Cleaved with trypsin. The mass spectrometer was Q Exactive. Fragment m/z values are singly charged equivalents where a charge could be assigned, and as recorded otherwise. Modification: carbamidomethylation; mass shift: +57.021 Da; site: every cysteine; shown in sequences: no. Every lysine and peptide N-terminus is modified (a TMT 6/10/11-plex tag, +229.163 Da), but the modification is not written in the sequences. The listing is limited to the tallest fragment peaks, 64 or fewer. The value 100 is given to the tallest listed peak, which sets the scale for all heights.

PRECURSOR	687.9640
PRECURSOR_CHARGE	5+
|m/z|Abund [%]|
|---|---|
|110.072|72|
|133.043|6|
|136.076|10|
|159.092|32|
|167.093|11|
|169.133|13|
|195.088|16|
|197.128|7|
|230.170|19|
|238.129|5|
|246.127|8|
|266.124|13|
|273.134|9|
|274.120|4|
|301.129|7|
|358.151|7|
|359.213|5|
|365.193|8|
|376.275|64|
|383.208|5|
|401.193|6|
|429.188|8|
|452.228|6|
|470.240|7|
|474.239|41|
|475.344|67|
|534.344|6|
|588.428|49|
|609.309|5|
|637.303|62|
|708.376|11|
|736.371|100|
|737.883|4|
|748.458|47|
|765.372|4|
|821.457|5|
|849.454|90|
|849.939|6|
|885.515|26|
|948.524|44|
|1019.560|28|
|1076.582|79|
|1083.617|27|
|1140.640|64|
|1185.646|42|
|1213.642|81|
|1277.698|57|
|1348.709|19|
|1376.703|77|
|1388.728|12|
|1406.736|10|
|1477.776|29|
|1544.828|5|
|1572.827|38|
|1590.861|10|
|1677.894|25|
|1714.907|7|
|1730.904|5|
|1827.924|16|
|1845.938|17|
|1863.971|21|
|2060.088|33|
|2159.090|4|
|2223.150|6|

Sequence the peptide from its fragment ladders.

With a charge of 5+, the precursor at m/z 687.9640 amounts to 3434.784 Da as a neutral molecule.

y series from the C-terminal end, starting value H2O + H+ (19.018):
y1 376.275: +357.257 = K(+229.16)
y2 475.344: +99.069 = V
y3 588.428: +113.084 = L/I
y4 748.458: +160.030 = C(+57.02)
y5 885.515: +137.057 = H
y7 1083.617: +198.102 = a gap, perhaps P + T
y8 1140.640: +57.023 = G
y9 1277.698: +137.058 = H
y10 1406.736: +129.038 = E
y11 1477.776: +71.040 = A
y12 1590.861: +113.085 = L/I
y13 1677.894: +87.033 = S
y14 1863.971: +186.077 = W
y16 2060.088: +196.117 = a gap, perhaps P + V
y17 2223.150: +163.062 = Y
Step from the final y ion to the whole peptide (MH+): 1212.64 = an unresolved gap

We read the b series from the N-terminus, starting from a proton (1.007):
b1 359.213: +358.206 = E with the terminal +229.16
b2 474.239: +115.026 = D
b3 637.303: +163.064 = Y
b4 736.371: +99.068 = V
b5 849.454: +113.083 = L/I
b6 948.524: +99.070 = V
b7 1019.560: +71.036 = A
b8 1076.582: +57.022 = G
b9 1213.642: +137.060 = H
b10 1376.703: +163.061 = Y
b12 1572.827: +196.124 = a gap, perhaps P + V
b14 1845.938: +273.111 = a gap, perhaps C(+57.02) + L/I, or S + W
b ion 2159.090: +313.152 = an unresolved gap

From these steps alone: EDYVLVAGHY<gap 196.124>WSLAEHG<gap 198.102>HCLVK. I and L are not distinguished.

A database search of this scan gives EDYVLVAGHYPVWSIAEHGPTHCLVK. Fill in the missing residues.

196.124 Da is PV, whose residues add up to 196.121.
198.102 Da is PT, whose residues add up to 198.100.
Whole peptide: calculated 3434.785 Da, measured 3434.784.

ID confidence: confident, 99%
Fragment assignments: b4 736.371; b5 849.454; b9 1213.642; b8 1076.582; b10 1376.703; imm. H 110.072; y2 475.344; y8 1140.640; y1 376.275; b3 637.303; y9 1277.698; y3 588.428; y4 748.458; b6 948.524; a9 1185.646; b2 474.239; b12 1572.827; y16 2060.088; imm. W 159.092; y11 1477.776; b7 1019.560; y7 1083.617; y5 885.515; y13 1677.894; y14 1863.971; tag ion 230.170; a10 1348.709; b14 1845.938; b14-H2O 1827.924; int. GH 195.088; int. PV-CO 169.133; int. AGH 266.124; y10-H2O 1388.728; int. GH-CO 167.093; a4 708.376; y12 1590.861; y10 1406.736; imm. Y 136.076; int. HY-CO 273.134; int. AGHY 429.188; int. VAGH 365.193; int. HY 301.129; int. GHY 358.151; int. PVWS 470.240; int. PV 197.128; imm. C(cam) 133.043; y17 2223.150; a3 609.309; a12 1544.828; int. PVW 383.208; a5 821.457; b1 359.213; int. WS 274.120; b17 2159.090